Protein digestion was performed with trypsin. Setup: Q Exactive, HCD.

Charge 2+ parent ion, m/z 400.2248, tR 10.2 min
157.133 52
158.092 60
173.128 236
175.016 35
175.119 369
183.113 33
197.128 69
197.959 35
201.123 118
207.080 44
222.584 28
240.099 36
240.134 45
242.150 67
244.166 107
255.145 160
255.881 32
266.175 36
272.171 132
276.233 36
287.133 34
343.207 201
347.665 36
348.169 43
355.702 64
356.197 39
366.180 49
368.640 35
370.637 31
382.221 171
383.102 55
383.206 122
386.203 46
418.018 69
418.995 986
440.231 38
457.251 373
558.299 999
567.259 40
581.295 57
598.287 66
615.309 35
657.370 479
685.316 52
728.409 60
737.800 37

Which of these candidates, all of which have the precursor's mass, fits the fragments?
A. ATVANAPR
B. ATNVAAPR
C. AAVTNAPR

Selected: C, AAVTNAPR.

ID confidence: 99%
Fragment assignments: 158.092 y1-NH3, 173.128 internal VT-CO, 175.119 y1, 183.113 internal VT-H2O, 201.123 internal VT, 242.150 b3, 255.145 y2-NH3, 272.171 y2, 287.133 internal TNA, 343.207 y3, 355.702 y7-H2O^2, 356.197 y7-NH3^2, 386.203 internal AVTN, 440.231 y4-NH3, 457.251 y4, 558.299 y5, 657.370 y6, 728.409 y7